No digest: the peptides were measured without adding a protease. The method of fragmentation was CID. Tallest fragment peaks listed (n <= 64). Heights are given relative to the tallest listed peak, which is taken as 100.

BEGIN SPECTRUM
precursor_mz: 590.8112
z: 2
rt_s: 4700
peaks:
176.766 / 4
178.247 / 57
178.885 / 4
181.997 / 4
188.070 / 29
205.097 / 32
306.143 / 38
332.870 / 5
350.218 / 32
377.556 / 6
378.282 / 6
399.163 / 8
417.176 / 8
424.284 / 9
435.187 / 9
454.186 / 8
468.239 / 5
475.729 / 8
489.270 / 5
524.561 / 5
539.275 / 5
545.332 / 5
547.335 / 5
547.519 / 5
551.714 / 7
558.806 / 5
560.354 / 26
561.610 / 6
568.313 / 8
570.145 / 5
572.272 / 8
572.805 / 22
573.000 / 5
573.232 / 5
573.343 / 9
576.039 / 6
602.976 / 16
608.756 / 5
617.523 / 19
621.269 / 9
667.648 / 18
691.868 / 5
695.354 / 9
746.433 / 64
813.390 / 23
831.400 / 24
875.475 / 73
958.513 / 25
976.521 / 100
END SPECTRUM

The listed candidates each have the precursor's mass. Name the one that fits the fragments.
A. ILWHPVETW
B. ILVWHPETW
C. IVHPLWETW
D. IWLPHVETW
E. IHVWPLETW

The answer is IVHPLWETW, option C. Matches among the b and y ions: 6 for A, 6 for B, 10 for C, 6 for D and 8 for E.

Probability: 99%
Peak annotations: 205.097 y1, 306.143 y2, 435.187 y3, 621.269 y4, 831.400 y6, 350.218 b3, 560.354 b5, 746.433 b6, 875.475 b7, 976.521 b8, 417.176 y3-H2O, 813.390 y6-H2O, 475.729 y7-H2O++, 958.513 b8-H2O